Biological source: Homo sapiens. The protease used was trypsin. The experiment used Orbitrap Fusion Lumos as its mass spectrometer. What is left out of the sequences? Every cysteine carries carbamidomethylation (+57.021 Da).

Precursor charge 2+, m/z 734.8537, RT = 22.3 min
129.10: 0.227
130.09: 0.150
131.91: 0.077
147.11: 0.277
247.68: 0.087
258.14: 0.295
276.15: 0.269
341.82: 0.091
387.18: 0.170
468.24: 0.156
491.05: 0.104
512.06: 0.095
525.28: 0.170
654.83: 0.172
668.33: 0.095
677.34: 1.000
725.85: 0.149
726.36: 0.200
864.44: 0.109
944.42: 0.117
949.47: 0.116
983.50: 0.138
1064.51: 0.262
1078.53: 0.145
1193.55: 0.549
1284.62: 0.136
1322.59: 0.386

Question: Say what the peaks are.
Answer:
ion	m/z
y(1)+ +K	147.11
y(2)+ +E	276.15
y(8)+	944.42
y(12)++	677.34
b(5)+	525.28
b(8)+ +PQN	864.44
b(9)++ +A	468.24
b(10)+ +E	1064.51
b(11)+ +E	1193.55
b(12)+ +E	1322.59
y(1)-H2O+	129.10
y(1)-NH3+	130.09
y(2)-H2O+	258.14
y(3)-H2O+	387.18
y(12)-H2O++	668.33
p-H2O++	725.85

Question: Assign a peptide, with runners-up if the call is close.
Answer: DGPVRPQNAEEEK [near certain, 99%]

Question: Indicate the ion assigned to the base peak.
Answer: m/z 677.34 is labelled y(12)++, which refers to the last 12 residues (GPVRPQNAEEEK), charge 2+.

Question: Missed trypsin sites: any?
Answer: Zero.

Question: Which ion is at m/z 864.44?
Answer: The annotation at m/z 864.44 is b(8)+, which stands for the first 8 residues (DGPVRPQN), charge 1+.

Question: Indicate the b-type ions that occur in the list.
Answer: b5, b8, b9, b10, b11 and b12.